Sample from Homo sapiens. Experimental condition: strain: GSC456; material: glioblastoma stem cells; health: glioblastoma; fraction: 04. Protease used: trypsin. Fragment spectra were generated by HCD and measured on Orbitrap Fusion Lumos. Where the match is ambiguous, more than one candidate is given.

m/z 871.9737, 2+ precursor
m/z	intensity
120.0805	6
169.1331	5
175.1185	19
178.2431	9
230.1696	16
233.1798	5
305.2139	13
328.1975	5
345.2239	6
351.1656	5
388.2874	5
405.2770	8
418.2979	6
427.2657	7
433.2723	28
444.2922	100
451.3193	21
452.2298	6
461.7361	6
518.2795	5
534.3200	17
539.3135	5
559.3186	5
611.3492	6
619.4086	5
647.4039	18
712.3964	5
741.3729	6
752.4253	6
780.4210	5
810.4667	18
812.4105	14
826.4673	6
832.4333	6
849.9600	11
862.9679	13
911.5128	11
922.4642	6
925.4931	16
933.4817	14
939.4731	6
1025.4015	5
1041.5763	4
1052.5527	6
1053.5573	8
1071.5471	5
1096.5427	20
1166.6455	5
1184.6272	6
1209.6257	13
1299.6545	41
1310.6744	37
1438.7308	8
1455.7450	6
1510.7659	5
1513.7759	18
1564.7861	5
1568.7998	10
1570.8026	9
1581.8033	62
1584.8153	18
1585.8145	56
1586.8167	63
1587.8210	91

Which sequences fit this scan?
[+304.2071]-QTLYTC[+57.0215]LDVGLR
Posterior probability: 99%

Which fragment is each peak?
y1 175.1185
intact tag 305.2139
y3-NH3 328.1975
y3 345.2239
a1 405.2770
y4-NH3 427.2657
b1 433.2723
y4 444.2922
b2 534.3200
y5 559.3186
a3 619.4086
b3 647.4039
b4 810.4667
y7 832.4333
prec-H2O^2+ 862.9679
b5 911.5128
y8 933.4817
b6 1071.5471
y9 1096.5427
b7 1184.6272
y10 1209.6257
b8 1299.6545
y11 1310.6744
b10-NH3 1438.7308
b10 1455.7450

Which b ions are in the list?
b1, b2, b3, b4, b5, b6, b7, b8 and b10.